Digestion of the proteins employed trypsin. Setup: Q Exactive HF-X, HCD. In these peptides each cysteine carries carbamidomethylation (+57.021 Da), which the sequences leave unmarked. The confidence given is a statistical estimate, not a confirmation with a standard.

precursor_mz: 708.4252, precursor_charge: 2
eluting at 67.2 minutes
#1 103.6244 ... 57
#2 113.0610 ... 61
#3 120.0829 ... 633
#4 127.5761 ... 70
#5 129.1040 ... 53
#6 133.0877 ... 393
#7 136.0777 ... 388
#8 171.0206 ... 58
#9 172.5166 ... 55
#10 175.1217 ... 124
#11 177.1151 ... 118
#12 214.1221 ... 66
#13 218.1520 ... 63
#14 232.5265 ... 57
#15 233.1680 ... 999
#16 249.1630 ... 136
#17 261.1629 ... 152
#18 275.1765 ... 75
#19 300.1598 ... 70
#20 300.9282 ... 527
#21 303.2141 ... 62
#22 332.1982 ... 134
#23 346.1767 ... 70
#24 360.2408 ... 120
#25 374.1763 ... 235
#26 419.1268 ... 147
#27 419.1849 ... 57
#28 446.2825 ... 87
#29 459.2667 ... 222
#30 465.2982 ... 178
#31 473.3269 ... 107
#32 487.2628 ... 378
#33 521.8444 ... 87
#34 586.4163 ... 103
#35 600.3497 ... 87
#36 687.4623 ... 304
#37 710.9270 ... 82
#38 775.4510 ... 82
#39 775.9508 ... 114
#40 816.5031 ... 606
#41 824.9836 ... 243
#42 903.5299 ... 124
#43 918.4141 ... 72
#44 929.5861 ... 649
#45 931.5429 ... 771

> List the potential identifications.
[-17.0265]-QVYIIETLIGKR
Probability: 99%

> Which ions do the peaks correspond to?
ion	m/z
imm Y	136.08
y1	175.12
y2	303.21
a3	346.18
y3	360.24
b3	374.18
a4	459.27
y8^2+	465.30
y4	473.33
b4	487.26
y9^2+	521.84
y5	586.42
b5	600.35
y6	687.46
y7	816.50
y8	929.59

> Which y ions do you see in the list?
y1, y2, y3, y4, y5, y6, y7, y8 and y9.

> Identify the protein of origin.
RNA-binding protein (MX635_06415, A0AAW8R9K3, Carnobacterium divergens), residues 43 to 54; number of other genes with the same peptide: 1.

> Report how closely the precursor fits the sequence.
The expected m/z is 708.4165, making the error +12.3 ppm.

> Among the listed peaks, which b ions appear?
b3, b4 and b5.